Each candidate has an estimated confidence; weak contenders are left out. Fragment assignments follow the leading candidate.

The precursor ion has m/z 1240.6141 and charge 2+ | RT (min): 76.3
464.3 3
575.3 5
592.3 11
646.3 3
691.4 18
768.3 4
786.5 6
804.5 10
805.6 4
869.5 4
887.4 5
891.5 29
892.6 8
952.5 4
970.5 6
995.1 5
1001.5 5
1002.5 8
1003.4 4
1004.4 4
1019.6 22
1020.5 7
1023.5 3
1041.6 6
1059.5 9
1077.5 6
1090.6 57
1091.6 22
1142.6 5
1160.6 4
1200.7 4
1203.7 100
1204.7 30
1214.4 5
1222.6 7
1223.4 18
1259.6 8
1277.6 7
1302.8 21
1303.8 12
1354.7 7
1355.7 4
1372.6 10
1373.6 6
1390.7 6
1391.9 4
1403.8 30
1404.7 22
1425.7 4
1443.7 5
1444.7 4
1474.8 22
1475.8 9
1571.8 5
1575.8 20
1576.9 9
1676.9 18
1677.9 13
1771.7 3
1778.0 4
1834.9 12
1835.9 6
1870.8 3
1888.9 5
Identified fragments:
- y4, 464.3
- y5 +Q, 592.3
- y6 +V, 691.4
- y7 +I, 804.5
- y8 +S, 891.5
- y9 +Q, 1019.6
- y10 +A, 1090.6
- y11 +L, 1203.7
- y12 +V, 1302.8
- y13 +T, 1403.8
- y14 +A, 1474.8
- y15 +T, 1575.8
- y16 +T, 1676.9
- y17 +T, 1778.0
- y18 +G, 1834.9
- b7, 646.3
- b12, 1077.5
- b14 +TV, 1277.6
- b15 +L, 1390.7
- b20, 1888.9
- y5-NH3, 575.3
- y9-H2O, 1001.5
- y9-NH3, 1002.5
- y20-H2O^2+, 995.1
- b10-H2O, 887.4
- b12-H2O, 1059.5
- b13-H2O, 1160.6
- b14-H2O, 1259.6
- b15-H2O, 1372.6
- b16-H2O, 1443.7
- b17-H2O, 1571.8
- b19-H2O, 1771.7
- b20-H2O, 1870.8
- y7 13C, 805.6
- y8 13C, 892.6
- y9-NH3 13C, 1003.4
- y9 13C, 1020.5
- y10 13C, 1091.6
- y11 13C, 1204.7
- y12 13C, 1303.8
- b15-H2O 13C, 1373.6
- b15 13C, 1391.9
- y13 13C, 1404.7
- b16-H2O 13C, 1444.7
- y14 13C, 1475.8
- y15 13C, 1576.9
- y16 13C, 1677.9
- y18 13C, 1835.9
Leading candidate: TSDVAGDGTTTATVLAQSIVQEGMK
How sure: 0.99
Also possible: none in contention
Modified residues: none; Error: +1.0 ppm; Explained intensity: 88%; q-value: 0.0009; Stretches of unproven order: T1-D7, E22-K25

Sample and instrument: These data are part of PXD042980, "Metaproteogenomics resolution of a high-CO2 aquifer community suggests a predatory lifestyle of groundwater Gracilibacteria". Peptides were generated by digestion with trypsin. Setup: LTQ Orbitrap Elite, CID. Low-resolution MS/MS; allow 0.5 m/z on fragment masses.